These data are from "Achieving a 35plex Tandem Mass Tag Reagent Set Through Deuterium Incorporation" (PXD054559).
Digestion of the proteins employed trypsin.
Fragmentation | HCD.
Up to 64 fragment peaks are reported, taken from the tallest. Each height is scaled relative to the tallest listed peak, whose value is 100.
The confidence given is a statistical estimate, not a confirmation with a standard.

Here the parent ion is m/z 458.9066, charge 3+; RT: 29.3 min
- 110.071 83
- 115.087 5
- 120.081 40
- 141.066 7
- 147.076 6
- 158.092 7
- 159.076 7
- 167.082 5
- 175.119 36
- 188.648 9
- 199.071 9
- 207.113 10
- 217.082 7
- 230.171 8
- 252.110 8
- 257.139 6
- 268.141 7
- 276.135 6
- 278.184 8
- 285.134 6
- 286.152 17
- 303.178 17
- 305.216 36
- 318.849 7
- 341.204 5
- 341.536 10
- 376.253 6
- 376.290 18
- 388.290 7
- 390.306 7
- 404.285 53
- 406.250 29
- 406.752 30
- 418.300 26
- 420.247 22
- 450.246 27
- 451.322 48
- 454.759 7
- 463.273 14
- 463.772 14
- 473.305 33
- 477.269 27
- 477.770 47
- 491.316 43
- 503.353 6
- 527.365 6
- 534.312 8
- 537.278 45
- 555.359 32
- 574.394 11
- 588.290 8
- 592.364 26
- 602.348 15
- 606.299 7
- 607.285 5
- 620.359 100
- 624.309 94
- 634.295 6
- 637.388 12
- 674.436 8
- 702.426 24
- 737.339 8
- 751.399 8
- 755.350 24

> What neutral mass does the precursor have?
1373.698 Da, found by subtracting 1.00728 from the m/z and multiplying the difference by 3.

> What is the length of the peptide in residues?
Length: 9 residues.

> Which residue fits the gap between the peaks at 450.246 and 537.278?
Measured gap 87.032 versus residue mass 87.032: a match to serine (S).

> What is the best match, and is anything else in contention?
[TMTpro]-VSEMSSFQR
Confidence: 0.99
Lower-ranked matches: none found

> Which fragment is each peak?
- b3, 620.359
- y5, 624.309
- b1, 404.285
- y4, 537.278
- b2, 491.316
- imm(F), 120.081
- whole tag, 305.216
- y1, 175.119
- b2-H2O, 473.305
- y3, 450.246
- a3, 592.364
- y6, 755.350
- a1, 376.290
- y2-NH3, 286.152
- y2, 303.178
- b3-H2O, 602.348
- int SE-H2O, 199.071
- b4, 751.399
- y6-H2O, 737.339
- y5-H2O, 606.299
- int SE, 217.082
- y1-NH3, 158.092
- int FQ, 276.135
- y5-NH3, 607.285